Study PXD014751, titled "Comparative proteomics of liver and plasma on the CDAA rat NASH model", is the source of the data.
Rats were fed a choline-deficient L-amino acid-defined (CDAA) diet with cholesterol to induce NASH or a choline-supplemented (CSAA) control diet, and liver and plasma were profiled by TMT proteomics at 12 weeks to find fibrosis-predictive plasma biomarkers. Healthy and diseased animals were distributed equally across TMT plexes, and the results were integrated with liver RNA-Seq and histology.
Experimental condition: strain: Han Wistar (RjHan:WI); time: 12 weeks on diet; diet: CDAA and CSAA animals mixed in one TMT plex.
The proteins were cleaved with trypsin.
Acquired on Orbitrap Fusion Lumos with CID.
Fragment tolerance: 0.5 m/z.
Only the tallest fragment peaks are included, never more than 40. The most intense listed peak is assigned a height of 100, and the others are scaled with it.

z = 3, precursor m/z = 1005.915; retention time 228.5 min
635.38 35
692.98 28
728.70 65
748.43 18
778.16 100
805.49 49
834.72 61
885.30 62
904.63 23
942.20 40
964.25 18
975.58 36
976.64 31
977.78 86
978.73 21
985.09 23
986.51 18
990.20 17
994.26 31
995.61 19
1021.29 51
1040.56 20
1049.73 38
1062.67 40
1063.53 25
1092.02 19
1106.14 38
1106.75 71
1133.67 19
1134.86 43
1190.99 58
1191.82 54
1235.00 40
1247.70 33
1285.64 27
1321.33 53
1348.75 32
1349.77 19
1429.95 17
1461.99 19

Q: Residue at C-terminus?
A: K, lysine.

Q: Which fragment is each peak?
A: y4 at 635.38, y5 at 748.43, y6 at 805.49, y8 at 975.58, y9 at 1062.67, y10 at 1133.67, y12 at 1247.70, y13 at 1348.75, b10 at 1285.64, b11^2 at 692.98, b12^2 at 728.70, b13^2 at 778.16, b14^2 at 834.72, b15^2 at 885.30, b17^2 at 942.20, b18^2 at 977.78, b19^2 at 1021.29, b20^2 at 1049.73, b21^2 at 1106.14, b22^2 at 1134.86, b23^2 at 1190.99, b24^2 at 1235.00, b16-H2O^2 at 904.63, b20-H2O^2 at 1040.56, y9 13C at 1063.53, y13 13C at 1349.77

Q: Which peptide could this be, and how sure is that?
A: [Acetyl]-AAAC[Carbamidomethyl]RSVK[TMT6plex]GLVAVITGGASGLGLSTAK[TMT6plex]
Chance of being right: 99%
Alternative assignments: none